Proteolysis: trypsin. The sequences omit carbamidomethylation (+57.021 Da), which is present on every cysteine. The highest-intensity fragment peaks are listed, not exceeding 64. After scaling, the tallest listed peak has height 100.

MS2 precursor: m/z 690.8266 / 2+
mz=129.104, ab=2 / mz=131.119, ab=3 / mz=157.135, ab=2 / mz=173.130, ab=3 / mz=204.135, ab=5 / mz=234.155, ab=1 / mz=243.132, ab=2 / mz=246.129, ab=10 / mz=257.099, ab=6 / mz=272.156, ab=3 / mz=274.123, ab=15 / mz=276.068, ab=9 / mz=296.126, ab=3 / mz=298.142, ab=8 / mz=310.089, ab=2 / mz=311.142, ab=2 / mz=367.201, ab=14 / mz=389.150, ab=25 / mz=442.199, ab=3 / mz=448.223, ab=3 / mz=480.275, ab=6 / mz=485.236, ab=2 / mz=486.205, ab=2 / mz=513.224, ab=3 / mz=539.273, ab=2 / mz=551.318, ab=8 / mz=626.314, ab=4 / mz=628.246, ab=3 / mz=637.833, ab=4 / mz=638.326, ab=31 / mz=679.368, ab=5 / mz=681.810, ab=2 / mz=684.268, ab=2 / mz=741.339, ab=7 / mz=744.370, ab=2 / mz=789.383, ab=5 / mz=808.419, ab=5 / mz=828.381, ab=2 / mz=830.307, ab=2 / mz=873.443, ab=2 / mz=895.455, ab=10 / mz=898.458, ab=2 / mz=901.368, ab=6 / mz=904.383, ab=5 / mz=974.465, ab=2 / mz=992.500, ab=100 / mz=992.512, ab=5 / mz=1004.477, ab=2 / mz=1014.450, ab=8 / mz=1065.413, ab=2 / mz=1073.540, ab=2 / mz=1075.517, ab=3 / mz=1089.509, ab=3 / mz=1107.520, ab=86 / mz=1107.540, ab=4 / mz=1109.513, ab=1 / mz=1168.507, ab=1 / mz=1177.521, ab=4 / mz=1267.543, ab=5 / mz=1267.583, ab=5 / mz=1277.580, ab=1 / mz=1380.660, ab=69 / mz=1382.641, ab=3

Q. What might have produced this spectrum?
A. LCDPSEQALYGK
Confidence: 99%

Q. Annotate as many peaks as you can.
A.
ion	m/z
y1-18	129.104
y2	204.135
a2	246.129
b2	274.123
y3	367.201
b3	389.150
y8^2+	448.223
y4	480.275
b4	486.205
y5	551.318
PSEQAL internal	626.314
y6	679.368
p-18^2+	681.810
b6-18	684.268
y7	808.419
y8	895.455
b8	901.368
y9	992.500
b9	1014.450
y10-18	1089.509
y10	1107.540
b10	1177.521
y11	1267.543

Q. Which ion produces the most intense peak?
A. At m/z 992.500: y9, corresponding to the last 9 residues (PSEQALYGK), charge 1+.